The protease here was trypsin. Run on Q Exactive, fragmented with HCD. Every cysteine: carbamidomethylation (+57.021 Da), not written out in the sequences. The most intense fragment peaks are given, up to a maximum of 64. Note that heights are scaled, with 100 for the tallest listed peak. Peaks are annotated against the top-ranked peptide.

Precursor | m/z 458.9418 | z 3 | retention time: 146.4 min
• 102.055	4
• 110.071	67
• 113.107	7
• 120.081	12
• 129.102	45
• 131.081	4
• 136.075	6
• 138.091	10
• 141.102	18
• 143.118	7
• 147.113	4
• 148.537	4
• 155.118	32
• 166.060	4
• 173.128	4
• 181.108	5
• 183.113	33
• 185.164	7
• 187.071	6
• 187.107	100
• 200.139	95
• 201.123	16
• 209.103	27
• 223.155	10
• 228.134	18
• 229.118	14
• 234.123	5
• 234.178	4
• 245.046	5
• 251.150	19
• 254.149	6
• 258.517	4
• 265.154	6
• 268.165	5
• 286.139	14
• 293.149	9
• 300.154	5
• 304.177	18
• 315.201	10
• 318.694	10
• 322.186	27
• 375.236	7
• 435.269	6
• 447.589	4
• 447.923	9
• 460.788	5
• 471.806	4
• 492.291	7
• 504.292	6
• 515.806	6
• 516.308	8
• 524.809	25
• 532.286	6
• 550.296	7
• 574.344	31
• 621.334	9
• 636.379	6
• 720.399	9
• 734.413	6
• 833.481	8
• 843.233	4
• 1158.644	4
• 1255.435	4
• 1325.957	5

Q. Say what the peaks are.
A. 187.107 y2, 200.139 a2, 110.071 Imm-H, 574.344 y11++, 209.103 int HA, 322.186 int LHA, 524.809 y10++, 251.150 int LH, 228.134 b2, 201.123 int VE-CO, 286.139 int VEG, 229.118 int VE, 223.155 int LH-CO, 315.201 y3, 318.694 y6++, 516.308 y10-H2O++ M+1, 375.236 y7++, 515.806 y10-H2O++, 187.071 int EG, 435.269 int ILHA, 636.379 y6, 181.108 int HA-CO, 300.154 int EGI, 102.055 Imm-E

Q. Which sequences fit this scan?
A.
#1 NLVEGILHAIKPA (99%)

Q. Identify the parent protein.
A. glutamate dehydrogenase [NAD(P)(+)] (bma-gdh-1.1, A0A0K0JSW1), residues 85 to 97.

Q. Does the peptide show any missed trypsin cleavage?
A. Missed sites: 0.